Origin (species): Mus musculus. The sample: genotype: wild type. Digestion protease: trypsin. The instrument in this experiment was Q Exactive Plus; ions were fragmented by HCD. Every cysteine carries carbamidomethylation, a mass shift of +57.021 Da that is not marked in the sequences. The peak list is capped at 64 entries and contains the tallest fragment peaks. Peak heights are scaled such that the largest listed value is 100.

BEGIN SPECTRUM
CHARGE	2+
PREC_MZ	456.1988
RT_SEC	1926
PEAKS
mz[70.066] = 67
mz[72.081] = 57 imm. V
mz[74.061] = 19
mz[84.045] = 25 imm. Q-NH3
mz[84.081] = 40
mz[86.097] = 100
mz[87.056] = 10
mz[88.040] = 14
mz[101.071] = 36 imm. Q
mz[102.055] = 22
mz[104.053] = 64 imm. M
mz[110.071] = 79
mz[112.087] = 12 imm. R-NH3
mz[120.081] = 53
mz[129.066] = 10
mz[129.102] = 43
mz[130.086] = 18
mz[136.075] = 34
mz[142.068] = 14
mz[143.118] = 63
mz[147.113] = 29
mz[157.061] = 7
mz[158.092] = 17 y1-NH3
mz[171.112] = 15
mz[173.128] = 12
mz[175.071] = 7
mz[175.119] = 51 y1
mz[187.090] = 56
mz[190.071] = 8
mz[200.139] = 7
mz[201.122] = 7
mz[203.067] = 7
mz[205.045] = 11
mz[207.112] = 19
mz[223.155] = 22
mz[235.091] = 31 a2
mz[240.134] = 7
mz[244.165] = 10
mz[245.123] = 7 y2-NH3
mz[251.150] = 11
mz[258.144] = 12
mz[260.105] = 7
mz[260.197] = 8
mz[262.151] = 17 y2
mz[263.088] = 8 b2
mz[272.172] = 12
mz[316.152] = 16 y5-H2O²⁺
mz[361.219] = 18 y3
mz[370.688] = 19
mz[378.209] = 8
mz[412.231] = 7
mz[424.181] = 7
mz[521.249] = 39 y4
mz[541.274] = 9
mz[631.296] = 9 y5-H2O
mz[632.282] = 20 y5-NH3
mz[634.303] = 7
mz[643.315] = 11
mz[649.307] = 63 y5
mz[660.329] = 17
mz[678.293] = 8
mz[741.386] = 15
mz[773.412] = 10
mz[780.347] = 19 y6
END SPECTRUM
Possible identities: {"MMQCVSR": "99%"}
Mods: only the fixed ones; Calculated monoisotopic mass: 910.3823 Da; Bond coverage: 6 of 6; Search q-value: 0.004; Source protein: Mitochondrial carrier homolog 1 (Mtch1, Q791T5); Location: 203-209; Protein's organism: Mus musculus; Observed mass: 910.383 Da; Order taken from the database: none